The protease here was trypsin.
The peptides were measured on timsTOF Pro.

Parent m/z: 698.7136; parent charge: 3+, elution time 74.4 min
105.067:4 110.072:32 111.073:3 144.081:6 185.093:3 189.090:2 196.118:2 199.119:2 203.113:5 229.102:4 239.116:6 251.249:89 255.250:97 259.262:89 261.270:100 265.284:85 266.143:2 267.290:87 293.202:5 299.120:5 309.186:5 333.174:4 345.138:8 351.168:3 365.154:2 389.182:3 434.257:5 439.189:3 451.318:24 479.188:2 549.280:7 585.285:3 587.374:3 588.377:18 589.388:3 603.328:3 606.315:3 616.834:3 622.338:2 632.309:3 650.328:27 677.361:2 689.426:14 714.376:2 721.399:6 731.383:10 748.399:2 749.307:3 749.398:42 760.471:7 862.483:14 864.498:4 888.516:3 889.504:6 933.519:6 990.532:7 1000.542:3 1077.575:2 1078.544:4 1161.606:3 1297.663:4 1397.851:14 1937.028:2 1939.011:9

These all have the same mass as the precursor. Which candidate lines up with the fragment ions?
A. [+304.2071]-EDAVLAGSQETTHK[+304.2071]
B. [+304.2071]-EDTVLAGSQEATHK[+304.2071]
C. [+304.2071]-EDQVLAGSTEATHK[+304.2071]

Answer B: [+304.2071]-EDTVLAGSQEATHK[+304.2071]. The matched b and y ions number 5 for A, 15 for B and 9 for C.

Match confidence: near certain, 99%
Fragment assignments: immonium H = 110.072, internal-SQE = 345.138, b1 = 434.257, internal-EATH = 439.189, y1 = 451.318, b2 = 549.280, y2 = 588.377, y9²⁺ = 616.834, a3 = 622.338, b3-H2O = 632.309, b3 = 650.328, y3 = 689.426, a4 = 721.399, b4-H2O = 731.383, b4 = 749.398, y4 = 760.471, b5 = 862.483, y5 = 889.504, b6 = 933.519, b7 = 990.532, y6-NH3 = 1000.542, b8 = 1077.575, y8 = 1161.606